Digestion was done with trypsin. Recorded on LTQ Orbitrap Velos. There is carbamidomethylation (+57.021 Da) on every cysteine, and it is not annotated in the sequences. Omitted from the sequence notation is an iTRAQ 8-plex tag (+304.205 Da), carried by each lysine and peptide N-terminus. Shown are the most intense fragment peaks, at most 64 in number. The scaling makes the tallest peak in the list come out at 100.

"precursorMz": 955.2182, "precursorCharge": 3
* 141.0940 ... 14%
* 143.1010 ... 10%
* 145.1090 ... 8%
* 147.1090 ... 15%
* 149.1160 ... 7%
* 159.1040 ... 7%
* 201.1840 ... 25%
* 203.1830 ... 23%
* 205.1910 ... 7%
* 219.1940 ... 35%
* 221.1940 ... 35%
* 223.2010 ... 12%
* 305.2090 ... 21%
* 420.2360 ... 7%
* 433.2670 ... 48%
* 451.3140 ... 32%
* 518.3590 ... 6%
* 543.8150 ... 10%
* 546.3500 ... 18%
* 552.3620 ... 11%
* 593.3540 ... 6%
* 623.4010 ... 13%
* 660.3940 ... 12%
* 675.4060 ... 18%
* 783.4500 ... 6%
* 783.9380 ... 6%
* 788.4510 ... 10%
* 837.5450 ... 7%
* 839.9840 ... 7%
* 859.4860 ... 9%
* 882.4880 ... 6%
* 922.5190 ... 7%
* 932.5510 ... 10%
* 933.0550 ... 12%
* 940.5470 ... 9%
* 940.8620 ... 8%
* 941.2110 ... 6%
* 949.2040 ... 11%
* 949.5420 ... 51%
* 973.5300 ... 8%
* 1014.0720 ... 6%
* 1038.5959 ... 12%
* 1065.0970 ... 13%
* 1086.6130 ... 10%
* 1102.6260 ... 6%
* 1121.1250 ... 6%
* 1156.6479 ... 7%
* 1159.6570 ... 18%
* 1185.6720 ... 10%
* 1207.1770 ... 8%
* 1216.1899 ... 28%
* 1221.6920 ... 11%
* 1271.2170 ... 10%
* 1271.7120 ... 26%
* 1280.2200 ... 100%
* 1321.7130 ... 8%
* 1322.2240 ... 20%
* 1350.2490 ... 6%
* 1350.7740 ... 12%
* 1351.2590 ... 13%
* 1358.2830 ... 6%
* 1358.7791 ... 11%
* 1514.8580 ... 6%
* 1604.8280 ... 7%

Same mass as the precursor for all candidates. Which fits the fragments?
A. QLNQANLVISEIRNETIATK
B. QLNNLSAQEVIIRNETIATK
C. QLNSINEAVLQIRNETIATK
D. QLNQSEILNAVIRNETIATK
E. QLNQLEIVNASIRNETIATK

A, QLNQANLVISEIRNETIATK.

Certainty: almost certain
Marked peaks:
451.3140: y1 +K
552.3620: y2 +T
623.4010: y3 +A
837.5450: y5 +TI
675.4060: y9++
783.4500: y11++ +SE
839.9840: y12++ +I
1038.5959: y16++
1102.6260: y17++ +Q
1159.6570: y18++ +N
1216.1899: y19++ +L
433.2670: b1 +Q
546.3500: b2 +L
660.3940: b3 +N
788.4510: b4 +Q
859.4860: b5 +A
973.5300: b6 +N
1086.6130: b7 +L
1185.6720: b8 +V
1514.8580: b11 +ISE
949.5420: b14++ +IRN
1014.0720: b15++ +E
1121.1250: b17++ +TI
1156.6479: b18++ +A
1207.1770: b19++ +T
940.5470: b14-H2O++
518.3590: a2
949.2040: precursor-H2O+++
305.2090: intact tag